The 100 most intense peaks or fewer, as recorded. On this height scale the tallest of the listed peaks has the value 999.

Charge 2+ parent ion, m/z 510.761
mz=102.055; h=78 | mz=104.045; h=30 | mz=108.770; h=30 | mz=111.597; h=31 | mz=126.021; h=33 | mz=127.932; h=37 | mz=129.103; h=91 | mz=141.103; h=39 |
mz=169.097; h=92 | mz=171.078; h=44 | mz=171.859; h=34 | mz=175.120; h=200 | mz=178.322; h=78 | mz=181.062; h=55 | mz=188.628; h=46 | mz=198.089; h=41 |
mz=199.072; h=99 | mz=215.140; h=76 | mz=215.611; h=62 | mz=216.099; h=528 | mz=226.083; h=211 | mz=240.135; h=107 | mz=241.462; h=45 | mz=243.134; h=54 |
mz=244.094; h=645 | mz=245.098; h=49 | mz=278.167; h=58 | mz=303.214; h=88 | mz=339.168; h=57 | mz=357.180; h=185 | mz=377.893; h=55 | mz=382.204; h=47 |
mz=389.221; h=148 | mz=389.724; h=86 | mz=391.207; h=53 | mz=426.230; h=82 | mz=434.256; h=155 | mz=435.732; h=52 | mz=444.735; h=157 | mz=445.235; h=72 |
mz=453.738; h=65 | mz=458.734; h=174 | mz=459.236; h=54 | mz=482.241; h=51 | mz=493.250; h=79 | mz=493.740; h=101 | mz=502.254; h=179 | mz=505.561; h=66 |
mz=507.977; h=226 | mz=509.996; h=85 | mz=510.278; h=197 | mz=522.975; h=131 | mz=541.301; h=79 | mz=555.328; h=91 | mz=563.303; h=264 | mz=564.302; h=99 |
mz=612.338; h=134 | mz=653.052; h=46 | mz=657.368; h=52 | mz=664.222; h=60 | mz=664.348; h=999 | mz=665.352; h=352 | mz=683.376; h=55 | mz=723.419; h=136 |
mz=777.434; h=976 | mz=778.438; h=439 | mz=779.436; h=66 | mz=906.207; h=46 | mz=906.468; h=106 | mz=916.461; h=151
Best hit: NELTEMKR (prob. 99%)
Modifications: none
Intensity explained: 65%
Order not fixed by the main ion series: none
Labelled peaks: 102.055 = imm. E; 175.120 = y1+; 215.140 = internal-LT; 216.099 = a2+; 226.083 = b2-H2O+; 243.134 = internal-EL; 244.094 = b2+; 245.098 = b2+ isotope; 303.214 = y2+; 339.168 = b3-H2O+; 357.180 = b3+; 389.221 = y6++; 389.724 = y6++ isotope; 434.256 = y3+; 444.735 = y7-H2O++; 445.235 = y7-H2O++ isotope; 453.738 = y7++; 502.254 = precursor-NH3++; 563.303 = y4+; 564.302 = y4+ isotope; 664.348 = y5+; 665.352 = y5+ isotope; 777.434 = y6+; 778.438 = y6+ isotope; 779.436 = y6+ 2nd isotope; 906.468 = y7+

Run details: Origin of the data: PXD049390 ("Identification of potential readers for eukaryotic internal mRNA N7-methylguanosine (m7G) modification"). Sample species: Homo sapiens. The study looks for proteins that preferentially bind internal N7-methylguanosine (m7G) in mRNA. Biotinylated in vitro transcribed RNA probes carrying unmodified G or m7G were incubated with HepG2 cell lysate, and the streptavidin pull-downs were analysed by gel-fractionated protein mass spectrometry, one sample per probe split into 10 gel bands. The sample: strain: HepG2; material: cell lysate; extract: biotinylated RNA probe streptavidin pull-down; fraction: gel band 06. Cleavage enzyme: trypsin. Recorded on Orbitrap Fusion Lumos.